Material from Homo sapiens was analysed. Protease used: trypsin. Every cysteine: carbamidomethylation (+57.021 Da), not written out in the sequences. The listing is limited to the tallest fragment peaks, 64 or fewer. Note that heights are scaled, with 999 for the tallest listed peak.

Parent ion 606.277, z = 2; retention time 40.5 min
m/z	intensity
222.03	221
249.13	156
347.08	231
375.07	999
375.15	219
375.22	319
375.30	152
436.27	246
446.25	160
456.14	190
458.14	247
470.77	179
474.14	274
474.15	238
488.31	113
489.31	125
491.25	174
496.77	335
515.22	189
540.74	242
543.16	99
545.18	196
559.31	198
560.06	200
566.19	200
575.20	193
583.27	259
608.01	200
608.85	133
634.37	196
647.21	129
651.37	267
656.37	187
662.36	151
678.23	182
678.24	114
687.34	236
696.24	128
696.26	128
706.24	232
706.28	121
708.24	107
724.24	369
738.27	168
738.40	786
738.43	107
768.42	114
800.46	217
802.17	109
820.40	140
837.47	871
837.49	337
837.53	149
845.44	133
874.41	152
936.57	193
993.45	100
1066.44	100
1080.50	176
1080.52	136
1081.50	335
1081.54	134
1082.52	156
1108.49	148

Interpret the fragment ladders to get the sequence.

The precursor ion (m/z 606.277, charge 2+) has a neutral mass of 1210.539 Da.

y ladder (C-terminus first), start = water + proton (19.018):
y? 375.22: +356.20 = an unread stretch
y? 488.31: +113.09 = L/I
y? 651.37: +163.06 = Y
y? 738.40: +87.03 = S
y? 837.47: +99.07 = V
y? 1080.50: +243.03 = Y(+79.97)
From the last y ion up to MH+: 131.05 = M

b series, read from the N-terminus, starting from a proton (1.007):
b? 375.07: +374.06 = an unread stretch
b? 474.14: +99.07 = V
b? 724.24: +250.10 = tentatively S + Y, order unknown

That gives MY[Phospho]VSYL<356.20>; these steps do not settle the rest. L stands for leucine or isoleucine, which have the same mass.

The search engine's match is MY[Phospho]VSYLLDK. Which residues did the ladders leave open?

Gap 356.20 -> LDK (356.206)
The peptide's calculated mass is 1210.535 Da.

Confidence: 0.99
Peak identities: 347.08 -> a2, 375.07 -> b2, 375.22 -> y3, 456.14 -> b3-H2O, 474.14 -> b3, 488.31 -> y4, 543.16 -> b4-H2O, 651.37 -> y5, 696.24 -> a5, 706.24 -> b5-H2O, 724.24 -> b5, 738.40 -> y6, 837.47 -> y7, 1080.50 -> y8